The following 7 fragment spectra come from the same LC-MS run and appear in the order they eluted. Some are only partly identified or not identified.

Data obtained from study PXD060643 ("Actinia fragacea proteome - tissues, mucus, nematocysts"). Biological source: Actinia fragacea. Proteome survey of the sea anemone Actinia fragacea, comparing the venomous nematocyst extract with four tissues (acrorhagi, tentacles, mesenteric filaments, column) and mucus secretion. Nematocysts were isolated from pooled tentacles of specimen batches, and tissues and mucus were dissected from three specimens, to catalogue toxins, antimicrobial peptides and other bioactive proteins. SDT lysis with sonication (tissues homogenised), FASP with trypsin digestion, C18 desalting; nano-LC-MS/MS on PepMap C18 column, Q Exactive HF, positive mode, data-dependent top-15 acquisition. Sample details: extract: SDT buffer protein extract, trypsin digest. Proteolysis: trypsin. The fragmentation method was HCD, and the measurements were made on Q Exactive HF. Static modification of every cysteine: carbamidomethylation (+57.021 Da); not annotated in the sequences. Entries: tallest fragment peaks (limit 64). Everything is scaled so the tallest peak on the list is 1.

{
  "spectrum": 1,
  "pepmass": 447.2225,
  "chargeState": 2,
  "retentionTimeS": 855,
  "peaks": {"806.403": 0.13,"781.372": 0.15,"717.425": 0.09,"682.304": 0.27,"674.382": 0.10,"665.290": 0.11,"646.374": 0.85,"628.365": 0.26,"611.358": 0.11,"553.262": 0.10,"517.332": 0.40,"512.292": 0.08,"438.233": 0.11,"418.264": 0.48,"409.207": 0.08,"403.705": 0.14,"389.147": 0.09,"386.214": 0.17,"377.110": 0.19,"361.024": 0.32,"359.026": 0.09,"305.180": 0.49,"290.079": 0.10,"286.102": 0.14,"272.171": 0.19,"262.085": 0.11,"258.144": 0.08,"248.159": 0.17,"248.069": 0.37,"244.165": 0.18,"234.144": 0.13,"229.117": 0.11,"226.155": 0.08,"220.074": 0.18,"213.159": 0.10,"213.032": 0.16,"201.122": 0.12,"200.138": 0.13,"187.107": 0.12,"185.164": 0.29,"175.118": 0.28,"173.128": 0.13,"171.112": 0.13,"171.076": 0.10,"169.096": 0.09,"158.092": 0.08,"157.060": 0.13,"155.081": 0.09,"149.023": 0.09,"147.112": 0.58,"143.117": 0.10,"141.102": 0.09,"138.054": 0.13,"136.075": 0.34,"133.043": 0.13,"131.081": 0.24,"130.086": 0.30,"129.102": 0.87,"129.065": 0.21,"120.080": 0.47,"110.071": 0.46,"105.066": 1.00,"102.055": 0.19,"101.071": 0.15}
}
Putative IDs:
1. SCEVLGTK (secure)
Elemental formula: C36H64N10O14S
Intensity explained: 42%
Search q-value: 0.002
From protein: Tauropine dehydrogenase-like isoform X2 (LOC116298751, A0A6P8ID20)
Annotation: 102.055 = imm. E, 129.102 = y1-H2O, 130.086 = y1-NH3, 133.043 = imm. C(cam), 147.112 = y1, 201.122 = y4-NH3^2+, 220.074 = a2, 248.069 = b2, 248.159 = y2, 305.180 = y3, 377.110 = b3, 389.147 = internal CEV, 403.705 = y7^2+, 418.264 = y4, 517.332 = y5, 628.365 = y6-H2O, 646.374 = y6, 806.403 = y7

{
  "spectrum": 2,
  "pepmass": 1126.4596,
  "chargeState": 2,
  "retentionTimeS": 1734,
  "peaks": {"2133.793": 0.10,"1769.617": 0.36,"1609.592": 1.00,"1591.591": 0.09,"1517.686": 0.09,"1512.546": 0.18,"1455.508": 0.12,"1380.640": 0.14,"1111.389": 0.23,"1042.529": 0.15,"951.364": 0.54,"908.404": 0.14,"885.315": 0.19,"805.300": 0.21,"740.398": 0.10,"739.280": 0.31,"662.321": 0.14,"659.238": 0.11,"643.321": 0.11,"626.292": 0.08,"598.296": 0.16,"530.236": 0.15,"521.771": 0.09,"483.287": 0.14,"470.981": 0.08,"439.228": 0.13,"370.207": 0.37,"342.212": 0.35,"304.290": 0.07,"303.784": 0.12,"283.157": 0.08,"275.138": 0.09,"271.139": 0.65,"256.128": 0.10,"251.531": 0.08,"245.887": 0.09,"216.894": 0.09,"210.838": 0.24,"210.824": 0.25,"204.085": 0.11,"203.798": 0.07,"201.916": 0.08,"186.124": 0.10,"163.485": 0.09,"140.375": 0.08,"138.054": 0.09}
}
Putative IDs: none found

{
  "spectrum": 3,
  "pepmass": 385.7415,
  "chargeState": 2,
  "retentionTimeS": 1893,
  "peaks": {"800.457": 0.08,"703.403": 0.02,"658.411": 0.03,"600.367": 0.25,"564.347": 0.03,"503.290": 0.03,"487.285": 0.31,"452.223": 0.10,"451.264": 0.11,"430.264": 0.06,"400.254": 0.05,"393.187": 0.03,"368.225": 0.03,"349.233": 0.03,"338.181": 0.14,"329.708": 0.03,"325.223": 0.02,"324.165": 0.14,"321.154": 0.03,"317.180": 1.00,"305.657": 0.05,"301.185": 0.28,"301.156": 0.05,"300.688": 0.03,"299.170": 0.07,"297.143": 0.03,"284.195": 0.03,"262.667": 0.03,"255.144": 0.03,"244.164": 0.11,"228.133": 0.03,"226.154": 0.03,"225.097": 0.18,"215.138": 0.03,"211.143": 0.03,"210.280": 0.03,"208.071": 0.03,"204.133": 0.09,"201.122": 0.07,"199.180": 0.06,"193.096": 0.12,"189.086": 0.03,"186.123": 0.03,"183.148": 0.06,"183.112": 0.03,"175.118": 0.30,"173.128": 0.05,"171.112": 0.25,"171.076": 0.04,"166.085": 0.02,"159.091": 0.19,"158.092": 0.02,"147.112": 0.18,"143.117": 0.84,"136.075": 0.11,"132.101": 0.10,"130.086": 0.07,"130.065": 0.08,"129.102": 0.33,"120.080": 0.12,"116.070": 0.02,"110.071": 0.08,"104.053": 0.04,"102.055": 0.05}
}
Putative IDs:
1. GLSLVPGK (uncertain)
2. GLLSVPGK (outside chance)
Annotation, assuming the first: 129.102 = y1-H2O, 130.086 = y1-NH3, 143.117 = a2, 147.112 = y1, 171.112 = b2, 186.123 = y2-H2O, 204.133 = y2, 300.688 = y6^2+, 301.185 = y3, 400.254 = y4, 600.367 = y6

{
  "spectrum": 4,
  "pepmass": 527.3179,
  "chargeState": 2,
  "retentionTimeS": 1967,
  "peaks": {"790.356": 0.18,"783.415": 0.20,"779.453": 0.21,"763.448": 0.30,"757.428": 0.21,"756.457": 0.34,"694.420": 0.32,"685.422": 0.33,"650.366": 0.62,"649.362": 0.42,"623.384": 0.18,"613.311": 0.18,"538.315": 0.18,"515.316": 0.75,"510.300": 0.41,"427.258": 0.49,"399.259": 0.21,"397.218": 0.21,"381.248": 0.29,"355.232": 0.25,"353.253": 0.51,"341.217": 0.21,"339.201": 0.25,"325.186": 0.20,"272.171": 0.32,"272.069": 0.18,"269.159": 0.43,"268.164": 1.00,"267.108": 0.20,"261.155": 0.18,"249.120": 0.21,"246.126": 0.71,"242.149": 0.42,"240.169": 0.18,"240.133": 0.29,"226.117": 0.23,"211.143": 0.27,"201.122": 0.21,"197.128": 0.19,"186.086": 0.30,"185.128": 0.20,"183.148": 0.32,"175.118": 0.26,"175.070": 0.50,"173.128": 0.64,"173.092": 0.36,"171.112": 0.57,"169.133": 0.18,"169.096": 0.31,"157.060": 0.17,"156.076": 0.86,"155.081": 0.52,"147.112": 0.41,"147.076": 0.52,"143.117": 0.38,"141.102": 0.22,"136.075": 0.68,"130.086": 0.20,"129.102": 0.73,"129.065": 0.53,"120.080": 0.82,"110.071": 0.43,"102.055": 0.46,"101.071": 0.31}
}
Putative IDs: unidentified

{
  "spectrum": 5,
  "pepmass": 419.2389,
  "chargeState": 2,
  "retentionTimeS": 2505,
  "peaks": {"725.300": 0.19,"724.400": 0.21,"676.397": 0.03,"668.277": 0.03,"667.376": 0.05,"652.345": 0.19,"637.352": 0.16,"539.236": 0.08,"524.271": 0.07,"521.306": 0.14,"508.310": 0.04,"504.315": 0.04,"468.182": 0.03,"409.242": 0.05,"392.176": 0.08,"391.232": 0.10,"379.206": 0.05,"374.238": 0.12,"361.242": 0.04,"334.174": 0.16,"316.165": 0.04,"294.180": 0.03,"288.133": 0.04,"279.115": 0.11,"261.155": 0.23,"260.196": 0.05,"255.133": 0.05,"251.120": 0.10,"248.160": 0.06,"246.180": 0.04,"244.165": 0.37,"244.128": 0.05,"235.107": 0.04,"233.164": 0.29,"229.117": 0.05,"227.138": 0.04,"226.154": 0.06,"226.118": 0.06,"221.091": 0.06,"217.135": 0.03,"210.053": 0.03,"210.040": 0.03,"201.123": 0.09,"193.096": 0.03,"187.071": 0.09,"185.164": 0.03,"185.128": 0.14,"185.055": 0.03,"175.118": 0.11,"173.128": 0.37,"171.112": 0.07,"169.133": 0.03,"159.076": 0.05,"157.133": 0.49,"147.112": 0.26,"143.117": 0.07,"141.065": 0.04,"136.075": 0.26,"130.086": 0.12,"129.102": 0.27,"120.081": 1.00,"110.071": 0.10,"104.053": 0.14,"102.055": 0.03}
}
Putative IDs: unassigned

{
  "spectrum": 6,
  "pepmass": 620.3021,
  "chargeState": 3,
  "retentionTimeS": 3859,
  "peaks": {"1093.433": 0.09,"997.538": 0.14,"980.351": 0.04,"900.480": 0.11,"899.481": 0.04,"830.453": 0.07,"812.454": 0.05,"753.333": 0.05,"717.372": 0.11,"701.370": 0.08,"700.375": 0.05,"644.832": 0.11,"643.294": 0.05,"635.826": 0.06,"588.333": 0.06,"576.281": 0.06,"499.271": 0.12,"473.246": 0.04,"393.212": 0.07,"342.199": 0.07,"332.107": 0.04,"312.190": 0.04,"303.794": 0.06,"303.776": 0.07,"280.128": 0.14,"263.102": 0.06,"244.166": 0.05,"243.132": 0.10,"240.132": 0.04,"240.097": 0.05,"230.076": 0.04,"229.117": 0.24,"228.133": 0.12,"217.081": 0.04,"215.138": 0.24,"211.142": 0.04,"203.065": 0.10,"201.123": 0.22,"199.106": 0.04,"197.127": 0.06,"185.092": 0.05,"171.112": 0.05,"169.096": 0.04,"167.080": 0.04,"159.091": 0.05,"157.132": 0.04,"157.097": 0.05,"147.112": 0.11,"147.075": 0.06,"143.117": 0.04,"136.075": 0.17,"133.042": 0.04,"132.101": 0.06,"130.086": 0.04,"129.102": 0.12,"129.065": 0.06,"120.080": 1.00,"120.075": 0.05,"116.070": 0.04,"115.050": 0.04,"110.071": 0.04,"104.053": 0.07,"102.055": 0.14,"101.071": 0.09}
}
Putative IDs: no reliable match

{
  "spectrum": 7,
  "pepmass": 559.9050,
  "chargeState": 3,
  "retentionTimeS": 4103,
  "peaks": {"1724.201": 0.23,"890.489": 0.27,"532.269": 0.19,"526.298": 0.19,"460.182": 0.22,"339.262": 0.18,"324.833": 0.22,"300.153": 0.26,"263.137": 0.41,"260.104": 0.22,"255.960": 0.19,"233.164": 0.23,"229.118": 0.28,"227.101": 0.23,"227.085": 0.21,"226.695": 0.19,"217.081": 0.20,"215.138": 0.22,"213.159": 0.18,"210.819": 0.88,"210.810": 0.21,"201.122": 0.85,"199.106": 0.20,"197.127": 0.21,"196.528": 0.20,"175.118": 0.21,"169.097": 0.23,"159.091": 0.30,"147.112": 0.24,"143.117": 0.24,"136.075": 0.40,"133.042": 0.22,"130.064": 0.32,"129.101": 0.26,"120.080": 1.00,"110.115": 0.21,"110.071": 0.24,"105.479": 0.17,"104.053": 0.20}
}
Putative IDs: unassigned